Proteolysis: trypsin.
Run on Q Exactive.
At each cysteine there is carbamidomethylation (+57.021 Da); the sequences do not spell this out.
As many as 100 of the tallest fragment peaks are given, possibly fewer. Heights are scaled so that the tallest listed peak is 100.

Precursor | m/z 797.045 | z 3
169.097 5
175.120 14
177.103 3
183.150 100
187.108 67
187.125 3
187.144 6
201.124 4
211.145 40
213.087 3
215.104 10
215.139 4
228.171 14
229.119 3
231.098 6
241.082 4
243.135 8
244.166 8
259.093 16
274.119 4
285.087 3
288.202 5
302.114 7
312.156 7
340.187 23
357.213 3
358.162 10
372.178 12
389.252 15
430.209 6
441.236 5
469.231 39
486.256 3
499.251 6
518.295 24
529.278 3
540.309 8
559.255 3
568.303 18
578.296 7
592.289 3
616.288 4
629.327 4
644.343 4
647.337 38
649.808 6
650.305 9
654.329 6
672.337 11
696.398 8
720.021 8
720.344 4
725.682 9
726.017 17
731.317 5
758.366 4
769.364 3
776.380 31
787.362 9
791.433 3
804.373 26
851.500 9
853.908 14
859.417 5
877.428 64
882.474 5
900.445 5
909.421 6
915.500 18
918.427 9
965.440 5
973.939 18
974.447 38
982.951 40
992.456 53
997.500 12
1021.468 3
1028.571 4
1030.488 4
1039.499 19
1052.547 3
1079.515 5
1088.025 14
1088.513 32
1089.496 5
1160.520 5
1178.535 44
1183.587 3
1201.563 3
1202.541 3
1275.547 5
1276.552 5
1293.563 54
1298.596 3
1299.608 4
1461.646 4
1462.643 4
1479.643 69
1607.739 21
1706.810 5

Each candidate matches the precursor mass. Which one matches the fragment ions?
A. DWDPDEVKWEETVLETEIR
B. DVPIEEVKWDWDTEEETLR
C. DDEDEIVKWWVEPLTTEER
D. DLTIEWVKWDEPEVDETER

Option B, DVPIEEVKWDWDTEEETLR.

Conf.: high, 99%
Peak labels: 175.120 y1, 288.202 y2, 389.252 y3, 518.295 y4, 647.337 y5, 776.380 y6, 877.428 y7, 992.456 y8, 1178.535 y9, 1293.563 y10, 1479.643 y11, 1607.739 y12, 804.373 y12 2+, 1706.810 y13, 853.908 y13 2+, 918.427 y14 2+, 982.951 y15 2+, 1039.499 y16 2+, 1088.025 y17 2+, 725.682 y17 3+, 215.104 b2, 312.156 b3, 629.327 y5-H2O, 758.366 y6-H2O, 859.417 y7-H2O, 430.209 y7-H2O 2+, 974.447 y8-H2O, 1160.520 y9-H2O, 1275.547 y10-H2O, 731.317 y11-H2O 2+, 909.421 y14-H2O 2+, 973.939 y15-H2O 2+, 1030.488 y16-H2O 2+, 1079.515 y17-NH3 2+, 187.108 a2, 183.150 internal-PI-CO, 187.144 internal-TL-CO, 201.124 internal-EV-CO, 211.145 internal-PI, 213.087 internal-TE-H2O, 215.139 internal-TL, 228.171 internal-VK, 229.119 internal-EV, 231.098 internal-TE, 241.082 internal-EE-H2O, 243.135 internal-IE, 259.093 internal-EE, 274.119 internal-WD-CO, 302.114 internal-WD, 340.187 internal-PIE, 357.213 internal-EVK, 358.162 internal-EEV, 372.178 internal-IEE, 469.231 internal-PIEE, 486.256 internal-EEVK, 529.278 internal-VKWD, 568.303 internal-PIEEV, 616.288 internal-KWDW, 696.398 internal-PIEEVK, 726.017 y17 3+ isotope, 1276.552 y10-H2O isotope